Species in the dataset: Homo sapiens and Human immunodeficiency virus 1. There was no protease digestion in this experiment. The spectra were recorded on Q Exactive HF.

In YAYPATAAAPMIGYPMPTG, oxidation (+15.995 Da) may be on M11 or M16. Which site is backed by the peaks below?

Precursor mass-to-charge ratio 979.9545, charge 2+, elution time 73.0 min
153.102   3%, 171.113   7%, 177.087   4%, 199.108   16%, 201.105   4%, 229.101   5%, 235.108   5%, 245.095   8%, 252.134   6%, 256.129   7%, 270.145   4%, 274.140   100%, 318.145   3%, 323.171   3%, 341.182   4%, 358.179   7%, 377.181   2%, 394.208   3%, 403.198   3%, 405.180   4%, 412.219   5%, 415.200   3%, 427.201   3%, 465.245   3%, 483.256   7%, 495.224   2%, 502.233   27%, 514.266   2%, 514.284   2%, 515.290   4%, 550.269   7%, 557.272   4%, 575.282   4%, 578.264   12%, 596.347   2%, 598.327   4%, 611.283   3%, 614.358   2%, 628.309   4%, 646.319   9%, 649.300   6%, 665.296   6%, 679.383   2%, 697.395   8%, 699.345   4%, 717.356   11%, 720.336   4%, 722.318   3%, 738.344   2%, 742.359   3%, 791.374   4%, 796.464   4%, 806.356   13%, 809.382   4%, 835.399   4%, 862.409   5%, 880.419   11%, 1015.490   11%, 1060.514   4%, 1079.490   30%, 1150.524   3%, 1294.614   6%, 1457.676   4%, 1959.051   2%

The site that agrees with y5+ at 502.233, y6+ at 665.296 and b13+ at 1294.614 is M11 and not M16. The modification is assigned to M11: YAYPATAAAPM[Oxidation]IGYPMPTG.

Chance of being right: 0.99
Ion assignments:
* 177.09 = y2+ +TG
* 274.14 = y3+ +P
* 405.18 = y4+ +M
* 502.23 = y5+ +P
* 665.30 = y6+ +Y
* 722.32 = y7+ +G
* 835.40 = y8+ +I
* 1079.49 = y10+ +PM[Oxidation]
* 1150.52 = y11+ +A
* 235.11 = b2+ +YA
* 495.22 = b4+ +YP
* 738.34 = b7+ +ATA
* 809.38 = b8+ +A
* 880.42 = b9+ +A
* 1294.61 = b13+
* 1457.68 = b14+ +Y
* 256.13 = y3-H2O+
* 1015.49 = y10-CH4SO+
* 649.30 = b6-H2O+
* 720.34 = b7-H2O+
* 791.37 = b8-H2O+
* 862.41 = b9-H2O+
* 1060.51 = b11-CH4SO+
* 171.11 = internal IG
* 199.11 = internal PT
* 201.11 = internal PM-CO
* 229.10 = internal PM
* 245.10 = internal PM[Oxidation]
* 252.13 = internal PAT-H2O
* 270.15 = internal PAT
* 318.15 = internal GYP
* 341.18 = internal PATA
* 358.18 = internal PM[Oxidation]I
* 403.20 = internal AYPA
* 412.22 = internal PATAA
* 415.20 = internal PM[Oxidation]IG
* 427.20 = internal PMPT
* 483.26 = internal PATAAA
* 578.26 = internal PM[Oxidation]IGY